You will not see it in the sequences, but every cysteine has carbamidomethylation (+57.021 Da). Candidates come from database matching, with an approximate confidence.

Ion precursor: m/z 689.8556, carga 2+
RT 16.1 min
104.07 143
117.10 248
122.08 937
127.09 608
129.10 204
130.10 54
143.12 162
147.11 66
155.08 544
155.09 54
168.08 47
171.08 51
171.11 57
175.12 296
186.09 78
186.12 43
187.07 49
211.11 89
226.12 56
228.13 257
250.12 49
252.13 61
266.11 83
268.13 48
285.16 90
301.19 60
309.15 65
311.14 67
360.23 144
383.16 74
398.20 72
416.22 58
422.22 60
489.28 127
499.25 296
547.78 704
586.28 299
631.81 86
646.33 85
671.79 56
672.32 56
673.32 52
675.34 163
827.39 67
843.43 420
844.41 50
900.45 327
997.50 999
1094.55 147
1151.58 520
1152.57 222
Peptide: VQGPPGPAGEEGKR
Probability correct: 99%
PTMs: none
Formula: C58H95N19O20
Calculated monoisotopic mass: 1377.7001 Da
Error: -2.5 ppm
Share of listed intensity explained: 65%
Backbone bonds with an ion: 9 of 13
Taxon: Homo sapiens
Precursor neutral mass: 1377.697 Da
Residues the ladder does not order: V1-Q2, P7-A8, G9-E10, G12-K13
Annotation: 127.09 -> int GP-CO; 155.08 -> int GP; 175.12 -> y1+; 186.09 -> int QG; 186.12 -> int GK; 187.07 -> int GE; 211.11 -> b2-NH3+; 226.12 -> int GPA; 228.13 -> b2+; 252.13 -> int GPP; 268.13 -> b3-NH3+; 285.16 -> b3+; 309.15 -> int GPPG; 360.23 -> y3+; 422.22 -> y8++; 489.28 -> y4+; 499.25 -> y10++; 547.78 -> y11++; 631.81 -> y13-NH3++; 675.34 -> y6+; 843.43 -> y8+; 900.45 -> y9+; 997.50 -> y10+; 1094.55 -> y11+; 1151.58 -> y12+

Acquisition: Sample from Homo sapiens. Recorded for this sample: material: skin, forearm (sun-exposed); extract: insoluble ECM fraction (CNBr digest). enzyme=trypsin. Spectra from LTQ Orbitrap Velos.